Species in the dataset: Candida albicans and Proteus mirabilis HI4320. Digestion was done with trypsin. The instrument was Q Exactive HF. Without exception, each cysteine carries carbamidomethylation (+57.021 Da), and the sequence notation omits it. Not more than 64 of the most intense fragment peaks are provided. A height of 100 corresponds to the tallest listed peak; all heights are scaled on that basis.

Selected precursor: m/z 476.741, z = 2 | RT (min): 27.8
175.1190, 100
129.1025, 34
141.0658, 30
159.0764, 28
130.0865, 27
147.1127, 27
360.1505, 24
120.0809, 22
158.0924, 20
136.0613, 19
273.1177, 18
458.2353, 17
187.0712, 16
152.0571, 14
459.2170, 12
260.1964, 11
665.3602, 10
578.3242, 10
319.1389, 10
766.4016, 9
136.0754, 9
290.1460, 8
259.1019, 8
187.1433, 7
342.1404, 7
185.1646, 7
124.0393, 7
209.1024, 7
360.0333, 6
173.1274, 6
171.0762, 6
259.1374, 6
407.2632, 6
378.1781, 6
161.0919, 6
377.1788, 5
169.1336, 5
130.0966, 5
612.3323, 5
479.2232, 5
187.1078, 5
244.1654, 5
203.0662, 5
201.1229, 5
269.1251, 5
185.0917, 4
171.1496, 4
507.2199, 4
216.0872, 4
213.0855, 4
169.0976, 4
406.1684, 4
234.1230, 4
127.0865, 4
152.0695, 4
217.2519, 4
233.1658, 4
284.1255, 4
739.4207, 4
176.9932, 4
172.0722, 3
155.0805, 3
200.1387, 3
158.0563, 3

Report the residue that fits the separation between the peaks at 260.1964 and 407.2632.
The match is phenylalanine (F): gap 147.0668, residue mass 147.0684.

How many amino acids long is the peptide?
9 residues long.

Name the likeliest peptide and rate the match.
GETSGNFLK, high

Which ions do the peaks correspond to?
* 120.0809 = Imm-F
* 129.1025 = y1-H2O
* 130.0865 = y1-NH3
* 147.1127 = y1
* 159.0764 = a2
* 187.0712 = b2
* 259.1019 = int SGN
* 260.1964 = y2
* 319.1389 = int GNF
* 360.1505 = int TSGN
* 406.1684 = int SGNF
* 407.2632 = y3
* 578.3242 = y5
* 665.3602 = y6
* 766.4016 = y7

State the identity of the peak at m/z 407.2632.
mz=407.2632; ion=y3; description=the last 3 residues (FLK), charge 1+

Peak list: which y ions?
y1, y2, y3, y5, y6 and y7.

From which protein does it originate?
Histidine biosynthesis bifunctional protein HisIE (hisI, B4ESZ7, Proteus mirabilis), residues 64 to 72.

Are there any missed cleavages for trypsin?
No site was missed.